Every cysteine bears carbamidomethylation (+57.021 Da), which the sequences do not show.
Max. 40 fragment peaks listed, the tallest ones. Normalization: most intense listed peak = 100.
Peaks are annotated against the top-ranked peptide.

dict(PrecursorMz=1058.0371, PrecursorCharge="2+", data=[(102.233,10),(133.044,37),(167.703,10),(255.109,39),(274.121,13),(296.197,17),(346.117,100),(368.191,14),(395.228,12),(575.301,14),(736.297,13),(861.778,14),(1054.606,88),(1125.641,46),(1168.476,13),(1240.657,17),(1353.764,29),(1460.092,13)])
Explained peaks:
m/z 575.301: y5+
m/z 1054.606: y10+
m/z 1125.641: y11+ +A
m/z 1240.657: y12+ +D
m/z 1353.764: y13+ +L
m/z 346.117: b3+ +ANC
m/z 274.121: int(CI)
m/z 296.197: int(PVV)
m/z 133.044: immonium C(cam)
Peptide: ANCIDSTLDAPVVIAAELDK, probable, 90%
Modified residues: only the fixed ones
Chemical formula: C90H151N23O33S
Mass error: +1.5 ppm
Share of listed intensity explained: 72%

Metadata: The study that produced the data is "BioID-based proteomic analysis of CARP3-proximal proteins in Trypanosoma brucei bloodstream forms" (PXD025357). The sample comes from Trypanosoma brucei. Experimental condition: material: cells; time: bloodstream form. Cleavage enzyme: trypsin. What were the spectra measured on? Q Exactive. Multiply charged fragments may be listed at their singly charged m/z, since the data were charge-deconvoluted.